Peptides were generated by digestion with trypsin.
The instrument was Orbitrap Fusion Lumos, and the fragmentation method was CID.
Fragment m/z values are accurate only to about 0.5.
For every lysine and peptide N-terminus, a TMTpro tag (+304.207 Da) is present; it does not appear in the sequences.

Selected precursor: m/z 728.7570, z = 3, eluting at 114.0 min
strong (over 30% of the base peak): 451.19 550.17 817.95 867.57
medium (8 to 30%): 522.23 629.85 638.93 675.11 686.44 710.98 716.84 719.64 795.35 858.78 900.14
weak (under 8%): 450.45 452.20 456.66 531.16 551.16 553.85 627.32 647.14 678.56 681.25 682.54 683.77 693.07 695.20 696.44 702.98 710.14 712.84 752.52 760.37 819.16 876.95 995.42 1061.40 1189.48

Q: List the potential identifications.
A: NDIISTLQSLNMVK, probability 99%

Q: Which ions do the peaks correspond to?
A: 451.19 y1, 550.17 y2, 681.25 y3, 795.35 y4, 995.42 y6, 712.84 y10^2+, 647.14 b3, 760.37 b4, 1061.40 b7, 531.16 b7^2+, 1189.48 b8, 638.93 b9^2+, 695.20 b10^2+, 752.52 b11^2+, 817.95 b12^2+, 867.57 b13^2+, 522.23 b7-H2O^2+, 629.85 b9-H2O^2+, 686.44 b10-H2O^2+, 858.78 b13-H2O^2+ or b13-NH3^2+, 452.20 y1 iso1, 551.16 y2 iso1

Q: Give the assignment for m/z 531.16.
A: m/z 531.16 corresponds to b7^2+, i.e. the first 7 residues (NDIISTL), charge 2+.

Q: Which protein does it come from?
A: Histone acetyltransferase KAT8 (KAT8, Q9H7Z6), residues 394 to 407.

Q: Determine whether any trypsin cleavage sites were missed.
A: Missed cleavages: none.